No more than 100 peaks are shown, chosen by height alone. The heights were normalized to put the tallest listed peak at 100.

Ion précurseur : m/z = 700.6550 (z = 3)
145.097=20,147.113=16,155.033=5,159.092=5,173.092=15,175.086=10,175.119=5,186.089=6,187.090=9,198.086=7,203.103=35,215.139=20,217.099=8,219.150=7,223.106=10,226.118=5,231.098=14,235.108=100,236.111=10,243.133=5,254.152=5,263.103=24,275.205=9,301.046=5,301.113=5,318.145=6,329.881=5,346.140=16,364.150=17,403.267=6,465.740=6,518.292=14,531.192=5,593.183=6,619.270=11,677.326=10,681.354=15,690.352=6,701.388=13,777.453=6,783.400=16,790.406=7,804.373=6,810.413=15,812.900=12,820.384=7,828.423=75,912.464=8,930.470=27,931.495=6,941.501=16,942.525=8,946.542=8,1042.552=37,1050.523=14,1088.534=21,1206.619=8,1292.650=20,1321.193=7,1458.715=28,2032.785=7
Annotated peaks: {"147.113": "y1 +K", "275.205": "y2 +K", "403.267": "y3 +Q", "518.292": "y4 +D", "681.354": "y5 +Y", "828.423": "y6 +F", "941.501": "y7 +I", "1042.552": "y8 +T", "1292.650": "y10 +SY", "690.352": "y11++ +S", "263.103": "b2 +DF", "364.150": "b3 +T", "810.413": "y6-H2O", "346.140": "b3-H2O", "235.108": "a2", "145.097": "int TA-CO", "173.092": "int TA", "186.089": "int AN", "215.139": "int TI", "301.113": "int AND", "236.111": "a2 isotope"}
Sequence: DFTANDGSSYTIFYDQKK [firm, 99%]
Modified residues: none
Formula: C94H134N22O33
Precursor error: -2.5 ppm
Share of listed intensity explained: 54%
Observed mass: 2098.943 Da
Stretches of unproven order: D1-F2, A4-G7, S9-Y10

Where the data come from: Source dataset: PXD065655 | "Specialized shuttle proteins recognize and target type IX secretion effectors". The biological material was derived from Flavobacterium johnsoniae. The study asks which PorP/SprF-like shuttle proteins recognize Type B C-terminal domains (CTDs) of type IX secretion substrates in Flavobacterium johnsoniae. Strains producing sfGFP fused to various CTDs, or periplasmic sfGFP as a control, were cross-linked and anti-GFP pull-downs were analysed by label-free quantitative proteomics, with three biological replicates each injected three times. Conditions of this sample: strain: CJ1827 (streptomycin-resistant derivative of ATCC 17061); material: cell lysate; medium: Casitone Yeast Extract (CYE); extract: anti-GFP co-immunoprecipitation after DSSO cross-linking. Digestion of the proteins employed trypsin. Acquisition was done on Q Exactive Plus. Where isotope peaks gave a fragment's charge, it was converted to its singly charged m/z.